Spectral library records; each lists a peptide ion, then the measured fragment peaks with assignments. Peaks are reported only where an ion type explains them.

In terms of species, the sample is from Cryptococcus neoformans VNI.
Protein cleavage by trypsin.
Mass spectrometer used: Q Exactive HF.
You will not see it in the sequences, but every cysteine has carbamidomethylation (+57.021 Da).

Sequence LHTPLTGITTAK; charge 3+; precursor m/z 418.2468
mass=70.066, height=7 Imm-P; mass=74.061, height=39 y1++; mass=84.081, height=5 Imm-K-NH3; mass=86.097, height=100 Imm-L/I
mass=110.072, height=3 Imm-H; mass=129.102, height=10 y1-H2O+; mass=130.086, height=4 y1-NH3+; mass=131.082, height=3 internal TG-CO
mass=143.118, height=12 internal GI-CO; mass=147.113, height=11 y1+; mass=159.076, height=4 internal TG; mass=171.113, height=5 internal GI
mass=200.139, height=2 y2-H2O+; mass=218.150, height=10 y2+; mass=239.114, height=4 internal HT; mass=251.150, height=13 b2+
mass=312.192, height=2 internal TPL; mass=319.197, height=9 y3+; mass=332.195, height=2 b6++; mass=351.700, height=4 b7-H2O++
mass=352.198, height=15 b3+; mass=412.243, height=5 p-H2O+++; mass=420.245, height=40 y4+; mass=431.238, height=3 b4-H2O+
mass=449.250, height=3 b4+; mass=492.790, height=2 y10-H2O++; mass=533.329, height=9 y5+; mass=544.325, height=7 b5-H2O+
mass=562.334, height=12 b5+; mass=590.350, height=30 y6+; mass=691.398, height=11 y7+; mass=702.393, height=5 b7-H2O+
mass=720.400, height=4 b7+
Est. probability: 0.99

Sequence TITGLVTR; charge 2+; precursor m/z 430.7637
mass=72.081, height=61 Imm-V; mass=74.061, height=7 a1+; mass=86.097, height=56 Imm-L/I; mass=131.082, height=5 internal TG-CO
mass=159.076, height=5 internal TG; mass=173.128, height=5 internal VT-CO; mass=175.119, height=6 y1+; mass=185.165, height=48 internal LV-CO
mass=187.144, height=100 a2+; mass=201.123, height=3 internal VT; mass=213.160, height=13 internal LV; mass=215.139, height=28 b2+
mass=276.166, height=2 y2+; mass=316.186, height=3 b3+; mass=375.235, height=5 y3+; mass=421.758, height=6 p-H2O++
mass=488.318, height=2 y4+; mass=545.340, height=10 y5+; mass=646.388, height=46 y6+
Est. probability: 0.99

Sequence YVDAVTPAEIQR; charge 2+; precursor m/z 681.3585
mass=70.066, height=7 Imm-P; mass=72.081, height=18 Imm-V; mass=86.097, height=17 Imm-L/I; mass=101.071, height=4 Imm-Q
mass=136.075, height=56 Imm-Y; mass=143.118, height=3 internal AV-CO; mass=171.112, height=2 internal AV; mass=173.128, height=13 internal VT-CO
mass=175.119, height=6 y1+; mass=187.071, height=5 internal DA; mass=201.123, height=7 internal VT; mass=235.143, height=100 a2+
mass=263.138, height=50 b2+; mass=286.139, height=24 internal VDA; mass=303.176, height=4 y2+; mass=378.165, height=45 b3+
mass=385.207, height=9 internal VDAV; mass=387.186, height=6 internal DAVT; mass=416.260, height=5 y3+; mass=421.206, height=10 a4+
mass=449.202, height=60 b4+; mass=520.276, height=12 a5+; mass=548.269, height=18 b5+; mass=616.339, height=4 y5+
mass=631.305, height=4 b6-H2O+; mass=649.318, height=8 b6+; mass=713.392, height=54 y6+; mass=814.439, height=36 y7+
mass=913.504, height=3 y8+; mass=1099.572, height=2 y10+
Est. probability: 0.99

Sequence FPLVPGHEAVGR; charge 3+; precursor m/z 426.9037
mass=70.066, height=91 Imm-P; mass=72.081, height=11 Imm-V; mass=86.097, height=17 Imm-L/I; mass=102.055, height=1 Imm-E
mass=110.072, height=17 Imm-H; mass=120.081, height=100 Imm-F; mass=169.134, height=2 internal VP-CO; mass=175.119, height=2 y1+
mass=183.149, height=32 internal PL-CO; mass=185.165, height=23 internal LV-CO; mass=197.129, height=2 internal VP; mass=211.144, height=61 internal PL
mass=213.160, height=10 internal LV; mass=217.134, height=31 a2+; mass=232.140, height=5 y2+; mass=245.128, height=20 b2+
mass=267.108, height=2 internal HE; mass=292.141, height=4 internal PGH; mass=310.212, height=22 internal PLV; mass=331.209, height=6 y3+
mass=334.677, height=13 y6++; mass=358.212, height=6 b3+; mass=363.188, height=6 y7++; mass=374.711, height=2 b7++
mass=377.880, height=31 y11+++; mass=391.208, height=1 internal VPGH; mass=402.246, height=22 y4+; mass=402.708, height=3 y8-H2O++
mass=411.714, height=100 y8++; mass=421.182, height=3 internal PGHE; mass=429.287, height=2 a4+; mass=457.281, height=2 b4+
mass=461.248, height=32 y9++; mass=464.287, height=3 internal PLVPG; mass=517.792, height=4 y10++; mass=531.289, height=22 y5+
mass=566.316, height=5 y11++; mass=591.290, height=1 internal PGHEAV; mass=611.357, height=1 b6+; mass=668.348, height=1 y6+
mass=725.370, height=4 y7+; mass=822.420, height=12 y8+
Est. probability: 0.99

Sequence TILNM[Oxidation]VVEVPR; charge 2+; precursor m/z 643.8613
mass=70.066, height=7 Imm-P; mass=72.081, height=10 Imm-V; mass=74.061, height=6 a1+; mass=84.045, height=2 Imm-E-H2O
mass=86.097, height=42 Imm-L/I; mass=175.119, height=5 y1+; mass=187.144, height=100 a2+; mass=197.128, height=2 b2-H2O+
mass=215.139, height=82 b2+; mass=228.134, height=10 internal LN; mass=255.145, height=2 y2-NH3+; mass=262.086, height=6 internal NM[Oxidation]
mass=272.172, height=59 y2+; mass=328.222, height=12 b3+; mass=361.154, height=4 internal NM[Oxidation]V; mass=371.240, height=24 y3+
mass=375.170, height=12 internal LNM[Oxidation]; mass=423.231, height=4 y7++; mass=442.265, height=4 b4+; mass=474.238, height=4 internal LNM[Oxidation]V
mass=480.251, height=7 y8++; mass=500.283, height=26 y4+; mass=536.795, height=17 y9++; mass=571.291, height=3 b5-H2O+
mass=572.276, height=4 b5-NH3+; mass=589.301, height=5 b5+; mass=599.351, height=33 y5+; mass=611.856, height=2 p-CH4SO++
mass=671.342, height=2 b6-NH3+; mass=688.369, height=2 b6+; mass=698.419, height=20 y6+; mass=781.454, height=2 y7-CH4SO+
mass=845.453, height=5 y7+; mass=959.497, height=3 y8+
Est. probability: 0.99